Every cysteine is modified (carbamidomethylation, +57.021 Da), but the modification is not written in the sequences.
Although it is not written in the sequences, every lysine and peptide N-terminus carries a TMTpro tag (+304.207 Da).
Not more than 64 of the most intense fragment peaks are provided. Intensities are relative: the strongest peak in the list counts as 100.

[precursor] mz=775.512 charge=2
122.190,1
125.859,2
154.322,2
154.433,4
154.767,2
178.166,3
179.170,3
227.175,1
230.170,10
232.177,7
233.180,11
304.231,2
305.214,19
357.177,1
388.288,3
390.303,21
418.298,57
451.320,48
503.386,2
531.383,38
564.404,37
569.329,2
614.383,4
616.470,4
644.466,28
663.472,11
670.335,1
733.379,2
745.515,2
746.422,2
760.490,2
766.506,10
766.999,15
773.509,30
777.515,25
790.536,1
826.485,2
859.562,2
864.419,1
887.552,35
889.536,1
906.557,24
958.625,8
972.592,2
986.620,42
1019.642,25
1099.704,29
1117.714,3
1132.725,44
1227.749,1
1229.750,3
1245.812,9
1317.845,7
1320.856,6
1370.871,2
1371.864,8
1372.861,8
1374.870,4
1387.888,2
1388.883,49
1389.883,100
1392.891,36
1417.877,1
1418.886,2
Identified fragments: {"y1 +K": 451.320, "y2 +L": 564.404, "y3 +V": 663.472, "y4 +N": 777.515, "y5 +E": 906.557, "y6 +L": 1019.642, "y7 +L": 1132.725, "b1 +I": 418.298, "b2 +L": 531.383, "b3 +L": 644.466, "b4 +E": 773.509, "b5 +N": 887.552, "b6 +V": 986.620, "b7 +L": 1099.704, "y4-NH3": 760.490, "y5-NH3": 889.536, "a1": 390.303, "a2": 503.386, "a3": 616.470, "a4": 745.515, "a5": 859.562, "a6": 958.625, "parent-H2O++": 766.506, "parent-NH3++": 766.999, "internal-LL": 227.175, "internal-LEN": 357.177, "tag ion": 305.214}
Matches:
1) ILLENVLK (confidence 99%)
PTMs: only the fixed ones | Calculated monoisotopic mass: 1549.0100 Da | Intensity explained: 65% | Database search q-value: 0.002 | Taxon: Mus musculus | Observed mass: 1549.009 Da | Stretches of unproven order: none

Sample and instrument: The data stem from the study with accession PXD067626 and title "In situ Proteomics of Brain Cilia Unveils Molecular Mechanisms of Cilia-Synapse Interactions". Species: Mus musculus. The sample: extract: streptavidin-enriched biotinylated proteins; fraction: fraction 9. The proteins underwent trypsin digestion. Fragmentation method: HCD.